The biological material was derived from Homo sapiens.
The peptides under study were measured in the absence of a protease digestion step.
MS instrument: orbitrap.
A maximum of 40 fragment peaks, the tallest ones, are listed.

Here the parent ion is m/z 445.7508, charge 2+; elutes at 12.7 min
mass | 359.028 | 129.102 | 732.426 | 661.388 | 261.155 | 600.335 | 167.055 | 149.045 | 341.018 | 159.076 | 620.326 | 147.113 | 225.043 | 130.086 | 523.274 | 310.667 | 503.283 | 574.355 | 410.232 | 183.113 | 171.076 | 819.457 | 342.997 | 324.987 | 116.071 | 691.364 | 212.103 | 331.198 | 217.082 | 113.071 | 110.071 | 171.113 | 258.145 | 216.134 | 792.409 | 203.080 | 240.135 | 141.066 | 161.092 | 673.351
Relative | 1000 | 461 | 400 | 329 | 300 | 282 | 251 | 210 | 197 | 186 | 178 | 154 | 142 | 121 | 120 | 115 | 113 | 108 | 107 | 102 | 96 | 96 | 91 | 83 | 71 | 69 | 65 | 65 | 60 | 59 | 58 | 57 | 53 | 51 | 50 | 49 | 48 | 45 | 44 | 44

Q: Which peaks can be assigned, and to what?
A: 147.113 y1+, 574.355 y5+, 661.388 y6+, 331.198 y6++, 732.426 y7+, 819.457 y8+, 410.232 y8++, 159.076 b2+, 129.102 y1-H2O+, 130.086 y1-NH3+, 258.145 y2-H2O+, 141.066 b2-H2O+, 212.103 b3-H2O+

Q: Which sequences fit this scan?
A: ASASKGLEK
Posterior probability: 99%

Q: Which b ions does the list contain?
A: b2.

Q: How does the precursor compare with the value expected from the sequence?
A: m/z (calc) = 445.7507; error = +0.2 ppm.